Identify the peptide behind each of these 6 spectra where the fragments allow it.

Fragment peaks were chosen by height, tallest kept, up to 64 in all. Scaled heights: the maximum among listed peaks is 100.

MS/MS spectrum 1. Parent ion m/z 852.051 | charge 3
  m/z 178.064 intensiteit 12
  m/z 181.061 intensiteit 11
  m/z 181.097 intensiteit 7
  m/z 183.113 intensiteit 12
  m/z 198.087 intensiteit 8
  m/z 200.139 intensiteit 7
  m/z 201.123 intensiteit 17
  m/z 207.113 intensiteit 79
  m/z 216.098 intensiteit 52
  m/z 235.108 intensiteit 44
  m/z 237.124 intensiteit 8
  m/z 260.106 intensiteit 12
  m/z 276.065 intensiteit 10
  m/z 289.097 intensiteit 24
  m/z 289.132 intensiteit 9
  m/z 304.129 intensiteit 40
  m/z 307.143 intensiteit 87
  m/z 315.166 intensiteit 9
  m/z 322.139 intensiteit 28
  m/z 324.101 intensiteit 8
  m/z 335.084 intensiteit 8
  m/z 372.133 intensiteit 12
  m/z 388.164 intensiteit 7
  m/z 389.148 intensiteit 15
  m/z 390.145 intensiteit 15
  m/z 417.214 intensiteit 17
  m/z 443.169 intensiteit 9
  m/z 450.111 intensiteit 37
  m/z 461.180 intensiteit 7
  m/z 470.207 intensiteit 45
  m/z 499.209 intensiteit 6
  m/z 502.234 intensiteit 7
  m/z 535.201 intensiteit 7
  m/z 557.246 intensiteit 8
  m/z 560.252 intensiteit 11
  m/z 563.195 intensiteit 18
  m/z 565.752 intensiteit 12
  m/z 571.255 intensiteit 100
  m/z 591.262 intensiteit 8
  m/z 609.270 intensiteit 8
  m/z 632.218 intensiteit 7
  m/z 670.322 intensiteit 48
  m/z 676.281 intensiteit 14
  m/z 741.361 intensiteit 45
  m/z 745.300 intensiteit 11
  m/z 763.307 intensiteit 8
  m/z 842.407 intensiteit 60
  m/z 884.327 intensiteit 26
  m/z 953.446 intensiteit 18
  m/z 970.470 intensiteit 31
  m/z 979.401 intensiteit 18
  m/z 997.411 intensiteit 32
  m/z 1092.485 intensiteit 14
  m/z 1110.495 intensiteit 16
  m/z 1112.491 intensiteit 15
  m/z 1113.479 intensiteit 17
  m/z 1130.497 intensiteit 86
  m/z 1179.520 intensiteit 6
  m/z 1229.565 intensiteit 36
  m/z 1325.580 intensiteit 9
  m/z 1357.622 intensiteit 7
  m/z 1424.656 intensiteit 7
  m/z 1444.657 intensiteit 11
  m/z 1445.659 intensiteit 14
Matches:
1. SFSLC[+71.0371]C[+57.0215]DLLSQVC[+57.0215]QTAVTYC[+57.0215]K (prob. 75%)
Observed mass: 2553.131 Da
Labelled peaks:
  m/z 178.064 intensiteit 12 n/a
  m/z 181.061 intensiteit 11 n/a
  m/z 181.097 intensiteit 7 n/a
  m/z 183.113 intensiteit 12 internal SL-H2O
  m/z 198.087 intensiteit 8 internal SQ-H2O
  m/z 200.139 intensiteit 7 n/a
  m/z 201.123 intensiteit 17 internal SL
  m/z 207.113 intensiteit 79 a2+
  m/z 216.098 intensiteit 52 internal SQ
  m/z 235.108 intensiteit 44 b2+
  m/z 237.124 intensiteit 8 n/a
  m/z 260.106 intensiteit 12 internal VC[+57.0215]
  m/z 276.065 intensiteit 10 internal C[+57.0215]D
  m/z 289.097 intensiteit 24 internal C[+57.0215]Q
  m/z 289.132 intensiteit 9 y2-H2O+
  m/z 304.129 intensiteit 40 b3-H2O+
  m/z 307.143 intensiteit 87 y2+
  m/z 315.166 intensiteit 9 internal SQV
  m/z 322.139 intensiteit 28 b3+
  m/z 324.101 intensiteit 8 internal YC[+57.0215]
  m/z 335.084 intensiteit 8 internal C[+71.0371]C[+57.0215]
  m/z 372.133 intensiteit 12 internal C[+57.0215]QT-H2O
  m/z 388.164 intensiteit 7 internal QVC[+57.0215]
  m/z 389.148 intensiteit 15 internal C[+57.0215]DL
  m/z 390.145 intensiteit 15 internal C[+57.0215]QT
  m/z 417.214 intensiteit 17 b4-H2O+
  m/z 443.169 intensiteit 9 n/a
  m/z 450.111 intensiteit 37 internal C[+71.0371]C[+57.0215]D
  m/z 461.180 intensiteit 7 internal C[+57.0215]QTA
  m/z 470.207 intensiteit 45 y3+
  m/z 499.209 intensiteit 6 n/a
  m/z 502.234 intensiteit 7 internal C[+57.0215]DLL
  m/z 535.201 intensiteit 7 internal SLC[+71.0371]C[+57.0215]
  m/z 557.246 intensiteit 8 n/a
  m/z 560.252 intensiteit 11 n/a
  m/z 563.195 intensiteit 18 internal LC[+71.0371]C[+57.0215]D
  m/z 565.752 intensiteit 12 y9++
  m/z 571.255 intensiteit 100 y4+
  m/z 591.262 intensiteit 8 b5-H2O+
  m/z 609.270 intensiteit 8 b5+
  m/z 632.218 intensiteit 7 n/a
  m/z 670.322 intensiteit 48 y5+
  m/z 676.281 intensiteit 14 n/a
  m/z 741.361 intensiteit 45 y6+
  m/z 745.300 intensiteit 11 n/a
  m/z 763.307 intensiteit 8 n/a
  m/z 842.407 intensiteit 60 y7+
  m/z 884.327 intensiteit 26 b7+
  m/z 953.446 intensiteit 18 y8-NH3+
  m/z 970.470 intensiteit 31 y8+
  m/z 979.401 intensiteit 18 b8-H2O+
  m/z 997.411 intensiteit 32 b8+
  m/z 1092.485 intensiteit 14 b9-H2O+
  m/z 1110.495 intensiteit 16 b9+
  m/z 1112.491 intensiteit 15 y9-H2O+
  m/z 1113.479 intensiteit 17 y9-NH3+
  m/z 1130.497 intensiteit 86 y9+
  m/z 1179.520 intensiteit 6 b10-H2O+
  m/z 1229.565 intensiteit 36 y10+
  m/z 1325.580 intensiteit 9 b11+
  m/z 1357.622 intensiteit 7 y11+
  m/z 1424.656 intensiteit 7 b12+
  m/z 1444.657 intensiteit 11 y12+
  m/z 1445.659 intensiteit 14 y12+ 13C

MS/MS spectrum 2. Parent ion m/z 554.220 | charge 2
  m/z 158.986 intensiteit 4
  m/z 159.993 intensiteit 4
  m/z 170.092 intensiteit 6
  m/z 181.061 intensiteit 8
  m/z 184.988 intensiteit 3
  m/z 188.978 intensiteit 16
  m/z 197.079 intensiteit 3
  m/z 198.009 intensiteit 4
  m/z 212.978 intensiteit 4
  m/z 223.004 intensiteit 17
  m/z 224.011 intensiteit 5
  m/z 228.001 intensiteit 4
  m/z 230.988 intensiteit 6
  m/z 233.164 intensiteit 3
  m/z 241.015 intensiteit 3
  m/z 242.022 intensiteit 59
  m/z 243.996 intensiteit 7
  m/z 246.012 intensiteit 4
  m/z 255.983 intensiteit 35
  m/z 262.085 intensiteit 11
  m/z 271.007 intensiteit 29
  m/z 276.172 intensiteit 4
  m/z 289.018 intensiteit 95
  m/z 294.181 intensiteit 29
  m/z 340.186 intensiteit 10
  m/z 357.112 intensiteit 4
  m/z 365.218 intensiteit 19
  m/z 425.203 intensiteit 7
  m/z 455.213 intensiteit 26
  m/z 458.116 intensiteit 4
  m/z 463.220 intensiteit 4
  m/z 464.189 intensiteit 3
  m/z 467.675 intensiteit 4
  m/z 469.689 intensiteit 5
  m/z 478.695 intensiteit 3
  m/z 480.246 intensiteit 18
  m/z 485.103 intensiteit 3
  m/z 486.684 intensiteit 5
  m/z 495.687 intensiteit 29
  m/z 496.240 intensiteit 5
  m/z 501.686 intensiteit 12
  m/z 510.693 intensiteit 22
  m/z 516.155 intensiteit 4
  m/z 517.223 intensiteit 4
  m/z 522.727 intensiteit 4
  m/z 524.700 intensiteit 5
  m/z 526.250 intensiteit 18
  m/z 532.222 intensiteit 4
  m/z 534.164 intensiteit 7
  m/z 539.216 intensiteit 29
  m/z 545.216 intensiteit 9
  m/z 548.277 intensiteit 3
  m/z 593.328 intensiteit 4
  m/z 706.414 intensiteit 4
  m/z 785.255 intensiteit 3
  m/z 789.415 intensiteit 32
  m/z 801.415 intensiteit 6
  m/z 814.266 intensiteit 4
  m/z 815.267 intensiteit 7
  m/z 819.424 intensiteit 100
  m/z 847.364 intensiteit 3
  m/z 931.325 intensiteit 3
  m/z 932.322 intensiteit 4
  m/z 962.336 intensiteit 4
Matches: unassigned
Observed mass: 1106.425 Da

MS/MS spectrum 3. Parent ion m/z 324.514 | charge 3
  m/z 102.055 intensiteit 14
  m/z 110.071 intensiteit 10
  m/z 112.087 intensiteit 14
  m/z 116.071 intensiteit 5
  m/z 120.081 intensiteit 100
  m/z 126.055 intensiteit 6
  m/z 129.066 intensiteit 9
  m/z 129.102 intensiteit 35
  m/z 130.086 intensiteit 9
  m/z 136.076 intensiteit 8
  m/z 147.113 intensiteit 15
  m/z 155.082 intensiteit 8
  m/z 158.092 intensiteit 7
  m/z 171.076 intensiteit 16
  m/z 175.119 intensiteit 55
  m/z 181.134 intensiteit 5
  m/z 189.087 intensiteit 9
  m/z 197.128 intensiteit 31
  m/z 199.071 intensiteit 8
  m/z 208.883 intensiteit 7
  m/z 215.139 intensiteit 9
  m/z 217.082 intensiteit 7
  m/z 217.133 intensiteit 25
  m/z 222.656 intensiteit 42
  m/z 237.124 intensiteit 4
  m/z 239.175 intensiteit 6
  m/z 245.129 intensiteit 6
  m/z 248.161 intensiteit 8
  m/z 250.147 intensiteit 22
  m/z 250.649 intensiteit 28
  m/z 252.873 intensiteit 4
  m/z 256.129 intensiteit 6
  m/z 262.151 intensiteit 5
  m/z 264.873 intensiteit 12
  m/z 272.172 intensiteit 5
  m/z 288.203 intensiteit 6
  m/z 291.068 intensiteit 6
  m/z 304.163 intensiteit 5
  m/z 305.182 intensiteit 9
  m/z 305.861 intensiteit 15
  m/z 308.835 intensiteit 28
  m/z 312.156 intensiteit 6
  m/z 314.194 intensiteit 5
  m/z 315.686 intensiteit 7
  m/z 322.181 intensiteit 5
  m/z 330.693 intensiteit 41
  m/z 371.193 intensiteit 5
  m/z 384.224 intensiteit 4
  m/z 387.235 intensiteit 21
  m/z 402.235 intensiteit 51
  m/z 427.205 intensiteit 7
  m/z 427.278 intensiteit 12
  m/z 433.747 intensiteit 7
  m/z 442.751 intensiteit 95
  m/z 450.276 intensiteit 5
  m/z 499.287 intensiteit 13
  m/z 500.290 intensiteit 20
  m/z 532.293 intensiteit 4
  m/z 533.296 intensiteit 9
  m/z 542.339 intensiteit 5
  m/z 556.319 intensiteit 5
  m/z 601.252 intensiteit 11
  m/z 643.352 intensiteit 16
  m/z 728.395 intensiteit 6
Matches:
1. SE[-18.0106]ISELRR (prob. 85%)
Bonds covered: 5 of 7 | Observed mass: 970.520 Da
Labelled peaks:
  m/z 102.055 intensiteit 14 imm E
  m/z 110.071 intensiteit 10 n/a
  m/z 112.087 intensiteit 14 imm R-NH3
  m/z 116.071 intensiteit 5 n/a
  m/z 120.081 intensiteit 100 n/a
  m/z 126.055 intensiteit 6 n/a
  m/z 129.066 intensiteit 9 n/a
  m/z 129.102 intensiteit 35 n/a
  m/z 130.086 intensiteit 9 n/a
  m/z 136.076 intensiteit 8 n/a
  m/z 147.113 intensiteit 15 n/a
  m/z 155.082 intensiteit 8 n/a
  m/z 158.092 intensiteit 7 y1-NH3+
  m/z 171.076 intensiteit 16 a2+
  m/z 175.119 intensiteit 55 y1+
  m/z 181.134 intensiteit 5 n/a
  m/z 189.087 intensiteit 9 n/a
  m/z 197.128 intensiteit 31 n/a
  m/z 199.071 intensiteit 8 b2+
  m/z 208.883 intensiteit 7 n/a
  m/z 215.139 intensiteit 9 n/a
  m/z 217.082 intensiteit 7 n/a
  m/z 217.133 intensiteit 25 n/a
  m/z 222.656 intensiteit 42 y3++
  m/z 237.124 intensiteit 4 n/a
  m/z 239.175 intensiteit 6 n/a
  m/z 245.129 intensiteit 6 n/a
  m/z 248.161 intensiteit 8 n/a
  m/z 250.147 intensiteit 22 n/a
  m/z 250.649 intensiteit 28 n/a
  m/z 252.873 intensiteit 4 n/a
  m/z 256.129 intensiteit 6 n/a
  m/z 262.151 intensiteit 5 n/a
  m/z 264.873 intensiteit 12 n/a
  m/z 272.172 intensiteit 5 n/a
  m/z 288.203 intensiteit 6 n/a
  m/z 291.068 intensiteit 6 n/a
  m/z 304.163 intensiteit 5 n/a
  m/z 305.182 intensiteit 9 n/a
  m/z 305.861 intensiteit 15 n/a
  m/z 308.835 intensiteit 28 n/a
  m/z 312.156 intensiteit 6 b3+
  m/z 314.194 intensiteit 5 y2-NH3+
  m/z 315.686 intensiteit 7 n/a
  m/z 322.181 intensiteit 5 y5-NH3++
  m/z 330.693 intensiteit 41 y5++
  m/z 371.193 intensiteit 5 n/a
  m/z 384.224 intensiteit 4 n/a
  m/z 387.235 intensiteit 21 y6++
  m/z 402.235 intensiteit 51 n/a
  m/z 427.205 intensiteit 7 n/a
  m/z 427.278 intensiteit 12 y3-NH3+
  m/z 433.747 intensiteit 7 y7-H2O++
  m/z 442.751 intensiteit 95 y7++
  m/z 450.276 intensiteit 5 n/a
  m/z 499.287 intensiteit 13 n/a
  m/z 500.290 intensiteit 20 n/a
  m/z 532.293 intensiteit 4 n/a
  m/z 533.296 intensiteit 9 n/a
  m/z 542.339 intensiteit 5 n/a
  m/z 556.319 intensiteit 5 y4-NH3+
  m/z 601.252 intensiteit 11 n/a
  m/z 643.352 intensiteit 16 y5-NH3+
  m/z 728.395 intensiteit 6 n/a

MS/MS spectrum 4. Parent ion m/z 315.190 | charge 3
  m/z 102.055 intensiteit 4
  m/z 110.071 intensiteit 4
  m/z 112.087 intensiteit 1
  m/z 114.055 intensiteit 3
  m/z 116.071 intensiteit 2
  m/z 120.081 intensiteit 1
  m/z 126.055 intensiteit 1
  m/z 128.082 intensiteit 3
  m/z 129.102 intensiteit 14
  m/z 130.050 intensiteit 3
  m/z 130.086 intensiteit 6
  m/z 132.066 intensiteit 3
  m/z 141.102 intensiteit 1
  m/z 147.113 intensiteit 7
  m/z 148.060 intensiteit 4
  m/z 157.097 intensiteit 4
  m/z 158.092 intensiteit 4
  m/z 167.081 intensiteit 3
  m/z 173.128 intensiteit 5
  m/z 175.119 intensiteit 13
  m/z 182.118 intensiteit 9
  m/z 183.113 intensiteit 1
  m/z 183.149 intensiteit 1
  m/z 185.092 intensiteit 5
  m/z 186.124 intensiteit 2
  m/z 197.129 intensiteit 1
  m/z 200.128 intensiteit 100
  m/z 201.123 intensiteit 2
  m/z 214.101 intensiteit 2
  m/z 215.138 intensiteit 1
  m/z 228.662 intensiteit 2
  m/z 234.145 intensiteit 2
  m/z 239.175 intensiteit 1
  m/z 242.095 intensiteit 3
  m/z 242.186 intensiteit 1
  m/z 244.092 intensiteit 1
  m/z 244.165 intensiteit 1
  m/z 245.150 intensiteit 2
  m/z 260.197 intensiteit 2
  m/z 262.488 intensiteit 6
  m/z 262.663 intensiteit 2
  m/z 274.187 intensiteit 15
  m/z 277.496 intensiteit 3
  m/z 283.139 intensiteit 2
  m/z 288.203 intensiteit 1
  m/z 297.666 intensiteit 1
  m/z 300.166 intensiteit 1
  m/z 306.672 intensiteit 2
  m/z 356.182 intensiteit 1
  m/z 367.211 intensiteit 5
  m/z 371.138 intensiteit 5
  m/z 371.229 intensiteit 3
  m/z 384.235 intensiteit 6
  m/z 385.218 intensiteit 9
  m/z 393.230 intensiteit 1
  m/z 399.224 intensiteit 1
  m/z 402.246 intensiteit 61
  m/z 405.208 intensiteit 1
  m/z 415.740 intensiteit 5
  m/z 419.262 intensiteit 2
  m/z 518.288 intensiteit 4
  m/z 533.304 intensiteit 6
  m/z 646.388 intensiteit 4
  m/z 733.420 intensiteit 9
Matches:
1. LPSINK[+57.0215]SK (prob. 40%)
Observed mass: 942.548 Da
Labelled peaks:
  m/z 102.055 intensiteit 4 n/a
  m/z 110.071 intensiteit 4 n/a
  m/z 112.087 intensiteit 1 n/a
  m/z 114.055 intensiteit 3 n/a
  m/z 116.071 intensiteit 2 n/a
  m/z 120.081 intensiteit 1 n/a
  m/z 126.055 intensiteit 1 n/a
  m/z 128.082 intensiteit 3 n/a
  m/z 129.102 intensiteit 14 y1-H2O+
  m/z 130.050 intensiteit 3 n/a
  m/z 130.086 intensiteit 6 y1-NH3+
  m/z 132.066 intensiteit 3 n/a
  m/z 141.102 intensiteit 1 n/a
  m/z 147.113 intensiteit 7 y1+
  m/z 148.060 intensiteit 4 n/a
  m/z 157.097 intensiteit 4 n/a
  m/z 158.092 intensiteit 4 n/a
  m/z 167.081 intensiteit 3 n/a
  m/z 173.128 intensiteit 5 n/a
  m/z 175.119 intensiteit 13 n/a
  m/z 182.118 intensiteit 9 n/a
  m/z 183.113 intensiteit 1 n/a
  m/z 183.149 intensiteit 1 a2+
  m/z 185.092 intensiteit 5 n/a
  m/z 186.124 intensiteit 2 n/a
  m/z 197.129 intensiteit 1 n/a
  m/z 200.128 intensiteit 100 n/a
  m/z 201.123 intensiteit 2 n/a
  m/z 214.101 intensiteit 2 n/a
  m/z 215.138 intensiteit 1 n/a
  m/z 228.662 intensiteit 2 n/a
  m/z 234.145 intensiteit 2 y2+
  m/z 239.175 intensiteit 1 n/a
  m/z 242.095 intensiteit 3 n/a
  m/z 242.186 intensiteit 1 n/a
  m/z 244.092 intensiteit 1 n/a
  m/z 244.165 intensiteit 1 n/a
  m/z 245.150 intensiteit 2 n/a
  m/z 260.197 intensiteit 2 n/a
  m/z 262.488 intensiteit 6 n/a
  m/z 262.663 intensiteit 2 n/a
  m/z 274.187 intensiteit 15 n/a
  m/z 277.496 intensiteit 3 y7+++
  m/z 283.139 intensiteit 2 n/a
  m/z 288.203 intensiteit 1 n/a
  m/z 297.666 intensiteit 1 n/a
  m/z 300.166 intensiteit 1 n/a
  m/z 306.672 intensiteit 2 n/a
  m/z 356.182 intensiteit 1 n/a
  m/z 367.211 intensiteit 5 y6++
  m/z 371.138 intensiteit 5 n/a
  m/z 371.229 intensiteit 3 n/a
  m/z 384.235 intensiteit 6 n/a
  m/z 385.218 intensiteit 9 n/a
  m/z 393.230 intensiteit 1 n/a
  m/z 399.224 intensiteit 1 n/a
  m/z 402.246 intensiteit 61 n/a
  m/z 405.208 intensiteit 1 n/a
  m/z 415.740 intensiteit 5 y7++
  m/z 419.262 intensiteit 2 y3+
  m/z 518.288 intensiteit 4 n/a
  m/z 533.304 intensiteit 6 y4+
  m/z 646.388 intensiteit 4 y5+
  m/z 733.420 intensiteit 9 y6+

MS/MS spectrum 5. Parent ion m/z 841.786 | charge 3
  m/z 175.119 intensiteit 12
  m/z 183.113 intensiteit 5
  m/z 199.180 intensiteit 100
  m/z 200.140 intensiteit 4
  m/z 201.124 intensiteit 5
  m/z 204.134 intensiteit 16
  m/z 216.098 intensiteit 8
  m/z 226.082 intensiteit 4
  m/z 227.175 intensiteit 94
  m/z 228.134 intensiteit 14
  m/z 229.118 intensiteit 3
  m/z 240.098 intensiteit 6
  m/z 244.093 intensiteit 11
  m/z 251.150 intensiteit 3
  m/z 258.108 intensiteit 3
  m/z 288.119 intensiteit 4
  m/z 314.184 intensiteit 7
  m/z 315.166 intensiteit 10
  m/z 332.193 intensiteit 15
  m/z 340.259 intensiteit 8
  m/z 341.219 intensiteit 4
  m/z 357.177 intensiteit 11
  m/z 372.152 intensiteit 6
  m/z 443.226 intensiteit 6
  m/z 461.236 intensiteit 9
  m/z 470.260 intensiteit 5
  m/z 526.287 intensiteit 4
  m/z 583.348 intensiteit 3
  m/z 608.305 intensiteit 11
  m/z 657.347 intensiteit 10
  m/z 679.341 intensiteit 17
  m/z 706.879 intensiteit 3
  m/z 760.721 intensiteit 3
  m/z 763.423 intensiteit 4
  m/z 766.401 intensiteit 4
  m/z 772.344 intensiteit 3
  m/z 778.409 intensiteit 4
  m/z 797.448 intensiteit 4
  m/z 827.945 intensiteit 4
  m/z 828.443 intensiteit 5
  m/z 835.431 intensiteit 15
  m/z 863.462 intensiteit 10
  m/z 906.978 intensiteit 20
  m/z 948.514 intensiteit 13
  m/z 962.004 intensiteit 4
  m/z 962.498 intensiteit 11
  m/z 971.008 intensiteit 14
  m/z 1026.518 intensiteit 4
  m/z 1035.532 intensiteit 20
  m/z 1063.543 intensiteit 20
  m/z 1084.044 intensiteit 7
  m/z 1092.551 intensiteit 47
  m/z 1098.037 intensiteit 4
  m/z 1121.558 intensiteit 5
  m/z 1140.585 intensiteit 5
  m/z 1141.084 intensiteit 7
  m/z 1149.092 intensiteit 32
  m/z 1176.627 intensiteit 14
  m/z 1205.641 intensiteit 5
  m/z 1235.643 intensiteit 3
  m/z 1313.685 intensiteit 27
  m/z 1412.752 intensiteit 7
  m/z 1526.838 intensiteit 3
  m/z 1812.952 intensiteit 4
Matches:
1. ILINEQSAELVHIDLGVAFEQGK (prob. 99%)
Bonds covered: 21 of 22 | Observed mass: 2522.336 Da
Labelled peaks:
  m/z 175.119 intensiteit 12 n/a
  m/z 183.113 intensiteit 5 n/a
  m/z 199.180 intensiteit 100 a2+
  m/z 200.140 intensiteit 4 internal IN-CO
  m/z 201.124 intensiteit 5 internal ID-CO
  m/z 204.134 intensiteit 16 y2+
  m/z 216.098 intensiteit 8 internal QS
  m/z 226.082 intensiteit 4 internal NE-H2O
  m/z 227.175 intensiteit 94 b2+
  m/z 228.134 intensiteit 14 internal IN
  m/z 229.118 intensiteit 3 internal ID
  m/z 240.098 intensiteit 6 internal EQ-H2O
  m/z 244.093 intensiteit 11 internal NE
  m/z 251.150 intensiteit 3 internal HI
  m/z 258.108 intensiteit 3 internal EQ
  m/z 288.119 intensiteit 4 internal SAE
  m/z 314.184 intensiteit 7 y3-H2O+
  m/z 315.166 intensiteit 10 y3-NH3+
  m/z 332.193 intensiteit 15 y3+
  m/z 340.259 intensiteit 8 b3+
  m/z 341.219 intensiteit 4 internal LIN
  m/z 357.177 intensiteit 11 internal INE
  m/z 372.152 intensiteit 6 internal NEQ
  m/z 443.226 intensiteit 6 y4-H2O+
  m/z 461.236 intensiteit 9 y4+
  m/z 470.260 intensiteit 5 internal LINE
  m/z 526.287 intensiteit 4 n/a
  m/z 583.348 intensiteit 3 b5+
  m/z 608.305 intensiteit 11 y5+
  m/z 657.347 intensiteit 10 y12++
  m/z 679.341 intensiteit 17 y6+
  m/z 706.879 intensiteit 3 y13++
  m/z 760.721 intensiteit 3 n/a
  m/z 763.423 intensiteit 4 y14++
  m/z 766.401 intensiteit 4 y21+++
  m/z 772.344 intensiteit 3 n/a
  m/z 778.409 intensiteit 4 y7+
  m/z 797.448 intensiteit 4 n/a
  m/z 827.945 intensiteit 4 y15++
  m/z 828.443 intensiteit 5 y15++ 13C
  m/z 835.431 intensiteit 15 y8+
  m/z 863.462 intensiteit 10 y16++
  m/z 906.978 intensiteit 20 y17++
  m/z 948.514 intensiteit 13 y9+
  m/z 962.004 intensiteit 4 y18-H2O++
  m/z 962.498 intensiteit 11 y18-NH3++
  m/z 971.008 intensiteit 14 y18++
  m/z 1026.518 intensiteit 4 y19-H2O++
  m/z 1035.532 intensiteit 20 y19++
  m/z 1063.543 intensiteit 20 y10+
  m/z 1084.044 intensiteit 7 y20-NH3++
  m/z 1092.551 intensiteit 47 y20++
  m/z 1098.037 intensiteit 4 n/a
  m/z 1121.558 intensiteit 5 n/a
  m/z 1140.585 intensiteit 5 y21-NH3++
  m/z 1141.084 intensiteit 7 y21-NH3++ 13C
  m/z 1149.092 intensiteit 32 y21++
  m/z 1176.627 intensiteit 14 y11+
  m/z 1205.641 intensiteit 5 y22++
  m/z 1235.643 intensiteit 3 n/a
  m/z 1313.685 intensiteit 27 y12+
  m/z 1412.752 intensiteit 7 y13+
  m/z 1526.838 intensiteit 3 n/a
  m/z 1812.952 intensiteit 4 y17+

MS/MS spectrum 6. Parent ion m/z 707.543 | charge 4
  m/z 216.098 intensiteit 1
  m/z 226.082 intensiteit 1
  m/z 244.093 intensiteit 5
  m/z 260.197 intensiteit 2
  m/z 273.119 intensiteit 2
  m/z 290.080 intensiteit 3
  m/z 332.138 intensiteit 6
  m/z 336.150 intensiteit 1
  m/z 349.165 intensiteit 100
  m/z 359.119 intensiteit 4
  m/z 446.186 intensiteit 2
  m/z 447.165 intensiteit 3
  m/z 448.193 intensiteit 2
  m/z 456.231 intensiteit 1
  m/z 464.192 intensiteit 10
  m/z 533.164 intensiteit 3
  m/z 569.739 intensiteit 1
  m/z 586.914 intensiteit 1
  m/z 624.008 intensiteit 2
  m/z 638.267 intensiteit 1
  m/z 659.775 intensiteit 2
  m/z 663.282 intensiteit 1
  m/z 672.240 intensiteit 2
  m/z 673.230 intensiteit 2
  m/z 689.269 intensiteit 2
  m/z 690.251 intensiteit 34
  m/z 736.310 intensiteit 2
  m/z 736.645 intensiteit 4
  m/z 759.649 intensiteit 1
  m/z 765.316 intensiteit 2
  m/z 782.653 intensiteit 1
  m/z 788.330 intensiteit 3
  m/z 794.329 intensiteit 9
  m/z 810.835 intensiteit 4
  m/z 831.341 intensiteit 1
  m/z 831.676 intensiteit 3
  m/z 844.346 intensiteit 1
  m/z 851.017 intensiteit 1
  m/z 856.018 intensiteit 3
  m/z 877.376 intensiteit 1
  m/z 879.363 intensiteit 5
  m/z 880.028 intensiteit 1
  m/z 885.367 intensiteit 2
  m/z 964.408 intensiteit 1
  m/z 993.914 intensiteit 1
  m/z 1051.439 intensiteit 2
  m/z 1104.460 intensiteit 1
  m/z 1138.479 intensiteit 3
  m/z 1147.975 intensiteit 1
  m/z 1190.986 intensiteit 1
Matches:
1. SSSGQSSGYTQHGSGSGHSSSYEQ[+0.9840]HGSR (prob. 85%)
Bonds covered: 12 of 27 | Observed mass: 2826.143 Da
Labelled peaks:
  m/z 216.098 intensiteit 1 n/a
  m/z 226.082 intensiteit 1 n/a
  m/z 244.093 intensiteit 5 b3-H2O+
  m/z 260.197 intensiteit 2 n/a
  m/z 273.119 intensiteit 2 n/a
  m/z 290.080 intensiteit 3 n/a
  m/z 332.138 intensiteit 6 n/a
  m/z 336.150 intensiteit 1 n/a
  m/z 349.165 intensiteit 100 n/a
  m/z 359.119 intensiteit 4 n/a
  m/z 446.186 intensiteit 2 n/a
  m/z 447.165 intensiteit 3 n/a
  m/z 448.193 intensiteit 2 n/a
  m/z 456.231 intensiteit 1 y4+
  m/z 464.192 intensiteit 10 n/a
  m/z 533.164 intensiteit 3 n/a
  m/z 569.739 intensiteit 1 y10++
  m/z 586.914 intensiteit 1 n/a
  m/z 624.008 intensiteit 2 n/a
  m/z 638.267 intensiteit 1 y11++
  m/z 659.775 intensiteit 2 n/a
  m/z 663.282 intensiteit 1 n/a
  m/z 672.240 intensiteit 2 n/a
  m/z 673.230 intensiteit 2 n/a
  m/z 689.269 intensiteit 2 n/a
  m/z 690.251 intensiteit 34 n/a
  m/z 736.310 intensiteit 2 y21+++
  m/z 736.645 intensiteit 4 y21+++ 13C
  m/z 759.649 intensiteit 1 n/a
  m/z 765.316 intensiteit 2 y22+++
  m/z 782.653 intensiteit 1 n/a
  m/z 788.330 intensiteit 3 n/a
  m/z 794.329 intensiteit 9 y23+++
  m/z 810.835 intensiteit 4 y16++
  m/z 831.341 intensiteit 1 n/a
  m/z 831.676 intensiteit 3 n/a
  m/z 844.346 intensiteit 1 n/a
  m/z 851.017 intensiteit 1 n/a
  m/z 856.018 intensiteit 3 n/a
  m/z 877.376 intensiteit 1 y7+
  m/z 879.363 intensiteit 5 y17++
  m/z 880.028 intensiteit 1 n/a
  m/z 885.367 intensiteit 2 n/a
  m/z 964.408 intensiteit 1 y8+
  m/z 993.914 intensiteit 1 y19++
  m/z 1051.439 intensiteit 2 y9+
  m/z 1104.460 intensiteit 1 n/a
  m/z 1138.479 intensiteit 3 y10+
  m/z 1147.975 intensiteit 1 n/a
  m/z 1190.986 intensiteit 1 y23++

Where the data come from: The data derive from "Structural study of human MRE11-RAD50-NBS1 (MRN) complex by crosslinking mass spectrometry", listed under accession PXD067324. Biological source: Homo sapiens. The digest was prepared with trypsin. The instrument used was Orbitrap Exploris 480. Fragment m/z values are singly charged equivalents where a charge could be assigned, and as recorded otherwise.